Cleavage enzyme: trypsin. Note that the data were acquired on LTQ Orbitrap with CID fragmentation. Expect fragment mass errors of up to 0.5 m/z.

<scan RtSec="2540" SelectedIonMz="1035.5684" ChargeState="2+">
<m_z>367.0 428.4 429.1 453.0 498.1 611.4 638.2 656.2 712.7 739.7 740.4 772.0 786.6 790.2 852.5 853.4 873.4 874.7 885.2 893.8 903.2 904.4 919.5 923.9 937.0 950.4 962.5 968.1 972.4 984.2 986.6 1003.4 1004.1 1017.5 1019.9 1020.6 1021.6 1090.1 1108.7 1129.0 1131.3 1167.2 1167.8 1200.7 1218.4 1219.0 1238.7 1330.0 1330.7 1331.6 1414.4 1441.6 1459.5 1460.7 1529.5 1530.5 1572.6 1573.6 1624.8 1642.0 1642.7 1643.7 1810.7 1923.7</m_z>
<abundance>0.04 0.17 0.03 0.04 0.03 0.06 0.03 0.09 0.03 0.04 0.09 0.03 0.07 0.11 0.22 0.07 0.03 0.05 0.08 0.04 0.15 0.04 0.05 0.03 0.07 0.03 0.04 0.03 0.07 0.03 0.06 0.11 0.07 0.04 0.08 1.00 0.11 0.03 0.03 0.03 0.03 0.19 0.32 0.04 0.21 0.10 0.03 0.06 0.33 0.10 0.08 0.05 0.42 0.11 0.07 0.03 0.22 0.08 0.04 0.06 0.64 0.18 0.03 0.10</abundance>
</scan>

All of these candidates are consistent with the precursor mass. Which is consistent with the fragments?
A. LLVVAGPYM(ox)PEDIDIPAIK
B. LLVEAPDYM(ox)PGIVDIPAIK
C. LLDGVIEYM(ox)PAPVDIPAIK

It's C: LLDGVIEYM(ox)PAPVDIPAIK.

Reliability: 99%
Fragment assignments:
428.4,y4
498.1,b5
611.4,b6
638.2,y6-H2O
656.2,y6
740.4,b7
852.5,y8
853.4,y8 13C
885.2,b8-H2O
903.2,b8
904.4,b8 13C
1003.4,y10-NH3
1020.6,y10
1021.6,y10 13C
1167.8,y11
1218.4,b11
1330.7,y12
1331.6,y12 13C
1441.6,y13-H2O
1459.5,y13
1460.7,y13 13C
1529.5,b14
1530.5,b14 13C
1572.6,y14
1573.6,y14 13C
1624.8,b15-H2O
1642.7,b15
1643.7,b15 13C
1810.7,b17
1923.7,b18